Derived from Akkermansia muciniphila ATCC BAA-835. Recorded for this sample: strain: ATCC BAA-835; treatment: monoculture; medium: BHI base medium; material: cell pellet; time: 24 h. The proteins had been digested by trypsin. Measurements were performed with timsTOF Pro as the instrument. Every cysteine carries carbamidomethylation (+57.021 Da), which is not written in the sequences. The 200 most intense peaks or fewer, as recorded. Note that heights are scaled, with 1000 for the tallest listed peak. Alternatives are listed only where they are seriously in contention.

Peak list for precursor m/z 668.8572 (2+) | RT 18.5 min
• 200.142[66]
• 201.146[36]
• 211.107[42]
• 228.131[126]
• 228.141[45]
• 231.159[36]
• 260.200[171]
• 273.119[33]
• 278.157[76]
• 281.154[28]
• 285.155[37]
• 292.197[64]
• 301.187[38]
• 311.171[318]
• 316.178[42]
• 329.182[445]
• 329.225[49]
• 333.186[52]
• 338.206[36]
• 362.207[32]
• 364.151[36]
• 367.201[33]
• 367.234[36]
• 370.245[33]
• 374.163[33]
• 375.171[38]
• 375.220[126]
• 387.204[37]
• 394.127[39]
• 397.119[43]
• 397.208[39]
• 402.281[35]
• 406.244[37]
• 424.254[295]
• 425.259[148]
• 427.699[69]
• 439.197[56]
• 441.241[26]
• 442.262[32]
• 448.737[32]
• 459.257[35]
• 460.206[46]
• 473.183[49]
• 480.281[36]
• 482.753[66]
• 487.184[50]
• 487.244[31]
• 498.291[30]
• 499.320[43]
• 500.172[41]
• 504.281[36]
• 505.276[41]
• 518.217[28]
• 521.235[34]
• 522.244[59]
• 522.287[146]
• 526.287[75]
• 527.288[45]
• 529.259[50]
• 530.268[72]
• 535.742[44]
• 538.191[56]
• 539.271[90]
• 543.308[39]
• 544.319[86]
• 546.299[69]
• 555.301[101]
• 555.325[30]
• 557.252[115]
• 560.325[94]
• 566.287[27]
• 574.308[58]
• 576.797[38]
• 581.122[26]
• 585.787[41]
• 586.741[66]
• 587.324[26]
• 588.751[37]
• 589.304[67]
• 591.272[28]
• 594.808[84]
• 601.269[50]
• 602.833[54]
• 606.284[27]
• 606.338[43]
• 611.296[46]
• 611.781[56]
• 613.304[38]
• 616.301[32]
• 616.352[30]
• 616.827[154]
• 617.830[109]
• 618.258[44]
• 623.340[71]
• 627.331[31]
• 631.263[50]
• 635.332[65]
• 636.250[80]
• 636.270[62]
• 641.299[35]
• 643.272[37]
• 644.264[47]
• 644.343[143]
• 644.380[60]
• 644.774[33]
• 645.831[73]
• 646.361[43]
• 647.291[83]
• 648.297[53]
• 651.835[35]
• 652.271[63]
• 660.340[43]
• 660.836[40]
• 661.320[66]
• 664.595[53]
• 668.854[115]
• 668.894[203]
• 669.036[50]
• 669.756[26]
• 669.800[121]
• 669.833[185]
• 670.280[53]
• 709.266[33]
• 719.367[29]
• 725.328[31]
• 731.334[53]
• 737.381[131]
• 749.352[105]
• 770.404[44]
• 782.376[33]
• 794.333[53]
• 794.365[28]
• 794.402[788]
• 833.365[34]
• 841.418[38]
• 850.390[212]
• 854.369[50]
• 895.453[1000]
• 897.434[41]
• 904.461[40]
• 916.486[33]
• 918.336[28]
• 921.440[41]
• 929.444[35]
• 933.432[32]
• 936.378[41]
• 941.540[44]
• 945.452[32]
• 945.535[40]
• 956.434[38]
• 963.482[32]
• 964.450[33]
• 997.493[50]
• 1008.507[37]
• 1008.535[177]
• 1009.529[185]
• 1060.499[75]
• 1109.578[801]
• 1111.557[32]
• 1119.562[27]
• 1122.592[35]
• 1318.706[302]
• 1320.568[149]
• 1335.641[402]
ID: NITITGNTFDLK (confidence 0.99)
Calculated mass: 1335.7034 Da | Mass error: -2.7 ppm | Taxon: Akkermansia muciniphila
Marked peaks: 260.200: y2 | 375.220: y3 | 522.287: y4 | 623.340: y5 | 737.381: y6 | 794.402: y7 | 895.453: y8 | 1008.535: y9 | 1109.578: y10 | 555.301: y10^2+ | 228.131: b2 | 329.182: b3 | 442.262: b4 | 543.308: b5 | 504.281: y4-H2O | 719.367: y6-H2O | 546.299: y10-H2O^2+ | 602.833: y11-H2O^2+ | 211.107: b2-NH3 | 311.171: b3-H2O | 424.254: b4-H2O | 526.287: b5-NH3 | 945.452: b9-NH3 | 1060.499: b10-NH3 | 200.142: a2 | 301.187: a3 | 660.340: precursor-NH3^2+ | 668.854: precursor^2+ | 273.119: TGN internal | 364.151: TFD internal | 374.163: TGNT internal | 425.259: b4-H2O iso1 | 527.288: b5-NH3 iso1 | 660.836: precursor-NH3^2+ iso1